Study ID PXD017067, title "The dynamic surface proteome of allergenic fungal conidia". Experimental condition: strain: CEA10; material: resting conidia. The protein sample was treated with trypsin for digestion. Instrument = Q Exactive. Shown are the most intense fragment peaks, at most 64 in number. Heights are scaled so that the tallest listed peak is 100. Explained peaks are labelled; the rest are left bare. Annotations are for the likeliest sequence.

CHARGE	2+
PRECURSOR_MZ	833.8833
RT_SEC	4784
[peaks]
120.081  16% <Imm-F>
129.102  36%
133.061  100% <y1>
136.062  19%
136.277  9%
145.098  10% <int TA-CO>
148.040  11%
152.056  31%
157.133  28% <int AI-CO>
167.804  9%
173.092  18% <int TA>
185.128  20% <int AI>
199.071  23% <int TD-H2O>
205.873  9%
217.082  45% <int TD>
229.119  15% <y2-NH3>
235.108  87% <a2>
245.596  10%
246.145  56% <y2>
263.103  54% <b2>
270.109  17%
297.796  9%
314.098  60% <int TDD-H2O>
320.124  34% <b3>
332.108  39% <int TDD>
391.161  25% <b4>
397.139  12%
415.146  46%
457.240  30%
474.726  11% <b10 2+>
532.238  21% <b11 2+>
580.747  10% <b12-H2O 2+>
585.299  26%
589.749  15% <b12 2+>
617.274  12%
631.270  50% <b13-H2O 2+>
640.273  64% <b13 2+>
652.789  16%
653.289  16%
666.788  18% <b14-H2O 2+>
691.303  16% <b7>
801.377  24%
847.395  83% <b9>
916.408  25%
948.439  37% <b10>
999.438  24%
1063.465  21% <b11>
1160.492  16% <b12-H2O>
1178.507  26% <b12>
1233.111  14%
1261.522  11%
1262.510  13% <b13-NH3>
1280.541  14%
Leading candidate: DFGAKGDGVTDDTAAIN (firm)
Mods: none
Elemental formula: C69H107N19O29
Mass error: +2.3 ppm
Intensity explained: 71%
Protein: Exo-beta-1,3-glucanase Exg0 (AFUA_1G14450, E9R226)
Residues: 72-88
Neutral mass: 1665.752 Da
Residues the ladder does not order: D1-F2, K5-D7, G8-V9